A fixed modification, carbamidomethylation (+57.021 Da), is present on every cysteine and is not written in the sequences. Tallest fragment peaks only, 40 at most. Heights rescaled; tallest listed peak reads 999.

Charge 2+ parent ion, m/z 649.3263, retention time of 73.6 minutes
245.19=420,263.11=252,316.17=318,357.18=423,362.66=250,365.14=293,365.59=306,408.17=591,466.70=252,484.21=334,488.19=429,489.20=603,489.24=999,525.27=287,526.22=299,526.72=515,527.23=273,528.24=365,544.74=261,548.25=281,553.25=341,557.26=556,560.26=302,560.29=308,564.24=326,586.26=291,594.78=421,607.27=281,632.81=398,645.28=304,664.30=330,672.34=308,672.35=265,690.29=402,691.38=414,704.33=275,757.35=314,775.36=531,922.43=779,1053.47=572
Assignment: SYLENPAFMLL, probability 99%
Formula: C61H92N12O17S | Theoretical neutral mass: 1296.6424 Da | Precursor mass error: -3.4 ppm | Share of listed intensity explained: 27% | Protein match: Lipoamide acyltransferase component of branched-chain alpha-keto acid dehydrogenase complex, mitochondrial (DBT, P11182) | Species: Homo sapiens | Observed mass: 1296.638 Da | Peptide ends: one end was not made by the enzyme | Residues whose order the peaks leave open: S1-N5
Fragment matches: y(2) (245.19); PAF internal (316.17); PAFML internal (560.29); b(5) (607.27); y(6) (691.38); b(6) (704.33); b(7)-H2O (757.35); b(7) (775.36); b(8) (922.43); b(9) (1053.47)

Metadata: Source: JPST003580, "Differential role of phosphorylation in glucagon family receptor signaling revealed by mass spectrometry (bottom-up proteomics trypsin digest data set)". Organism: Homo sapiens. The study asks which C-terminal tail residues of glucagon-family class B1 GPCRs (GCGR, GIPR, GLP-1R) become phosphorylated after agonist stimulation. In this bottom-up dataset, HEK293-derived cells transiently expressing FLAG-tagged GCGR or GIPR were stimulated for 10 min with 1 µM native peptide agonist or DMSO vehicle. In a further GCGR experiment, cells were treated with a biotinylated agonist or antagonist and the receptor was enriched on streptavidin. Receptors were immunoprecipitated or enriched and digested with trypsin for phosphopeptide quantification. Experimental condition: strain: FreeStyle 293-F; material: cells; treatment: biotinylated GCGR antagonist; dose: 1 µM; time: 10 min. The protease used was trypsin.